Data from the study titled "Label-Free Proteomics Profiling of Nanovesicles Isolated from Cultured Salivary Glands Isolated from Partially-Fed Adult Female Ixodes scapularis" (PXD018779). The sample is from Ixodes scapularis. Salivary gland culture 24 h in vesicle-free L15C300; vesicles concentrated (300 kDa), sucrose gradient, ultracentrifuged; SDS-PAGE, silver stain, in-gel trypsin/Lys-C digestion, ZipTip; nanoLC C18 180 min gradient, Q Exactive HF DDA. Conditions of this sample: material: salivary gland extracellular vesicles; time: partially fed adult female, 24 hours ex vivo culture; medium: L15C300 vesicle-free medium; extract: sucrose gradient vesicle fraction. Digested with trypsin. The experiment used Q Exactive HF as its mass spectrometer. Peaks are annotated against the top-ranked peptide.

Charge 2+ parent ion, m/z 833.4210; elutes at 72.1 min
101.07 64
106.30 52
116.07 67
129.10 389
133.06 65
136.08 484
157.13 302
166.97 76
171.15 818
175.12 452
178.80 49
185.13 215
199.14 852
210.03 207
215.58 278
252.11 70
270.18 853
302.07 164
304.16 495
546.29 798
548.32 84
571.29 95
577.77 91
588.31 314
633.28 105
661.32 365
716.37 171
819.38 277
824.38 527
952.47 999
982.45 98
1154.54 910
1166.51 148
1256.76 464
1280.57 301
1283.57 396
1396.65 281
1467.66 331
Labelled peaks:
* 175.12 = y1
* 304.16 = y2
* 546.29 = y4
* 661.32 = y5
* 824.38 = y6
* 952.47 = y7
* 1154.54 = y9
* 577.77 = y9(2+)
* 1283.57 = y10
* 1396.65 = y11
* 199.14 = b2
* 270.18 = b3
* 633.28 = y10-18(2+)
* 171.15 = a2
* 157.13 = int. AL-28
* 185.13 = int. AL
* 136.08 = immonium Y
Assignment: VVALESDKYDLEER
Match confidence: very strong, 99%
Modified residues: none | Monoisotopic mass: 1664.8257 Da | Error: +1.0 ppm | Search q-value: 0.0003